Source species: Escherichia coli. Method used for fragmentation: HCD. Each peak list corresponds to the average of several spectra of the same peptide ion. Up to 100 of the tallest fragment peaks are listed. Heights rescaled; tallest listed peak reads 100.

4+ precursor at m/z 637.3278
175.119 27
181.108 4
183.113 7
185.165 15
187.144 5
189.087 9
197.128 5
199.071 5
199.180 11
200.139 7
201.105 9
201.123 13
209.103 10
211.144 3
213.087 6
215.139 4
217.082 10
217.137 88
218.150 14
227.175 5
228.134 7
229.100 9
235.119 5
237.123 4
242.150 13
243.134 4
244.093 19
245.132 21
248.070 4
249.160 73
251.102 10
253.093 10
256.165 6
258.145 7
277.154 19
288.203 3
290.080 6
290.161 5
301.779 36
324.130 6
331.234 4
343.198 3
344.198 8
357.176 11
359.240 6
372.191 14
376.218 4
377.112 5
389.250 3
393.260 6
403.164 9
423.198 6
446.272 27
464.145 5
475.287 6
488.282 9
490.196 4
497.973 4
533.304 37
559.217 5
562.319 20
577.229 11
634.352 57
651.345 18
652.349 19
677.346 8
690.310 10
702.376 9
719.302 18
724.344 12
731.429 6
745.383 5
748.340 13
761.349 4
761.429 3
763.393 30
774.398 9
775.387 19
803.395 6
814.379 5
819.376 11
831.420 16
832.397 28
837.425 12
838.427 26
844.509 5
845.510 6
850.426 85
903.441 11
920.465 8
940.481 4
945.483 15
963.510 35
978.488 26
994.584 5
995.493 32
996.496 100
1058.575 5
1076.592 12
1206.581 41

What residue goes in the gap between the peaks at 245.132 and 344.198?
A gap of 99.066 fits valine (V), residue mass 99.068.

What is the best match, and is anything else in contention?
MLVAHDGPVLGLHPMFGPDSGSLAK (very strong, 99%)

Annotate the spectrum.
200.14: y2-18 | 201.12: y2-17 | 217.14: a2 | 218.15: y2 | 245.13: b2 | 258.15: int. GSL | 324.13: int. AHD | 331.23: y3 | 344.20: b3 | 423.20: int. VAHD | 475.29: y5 | 562.32: y6 | 677.35: y7 | 724.34: b7 | 774.40: y8 | 831.42: y9 | 920.47: b9 | 940.48: y19(2+) | 978.49: y10 | 1206.58: y12

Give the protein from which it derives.
T-protein (tyrA, P07023), residues 185 to 209.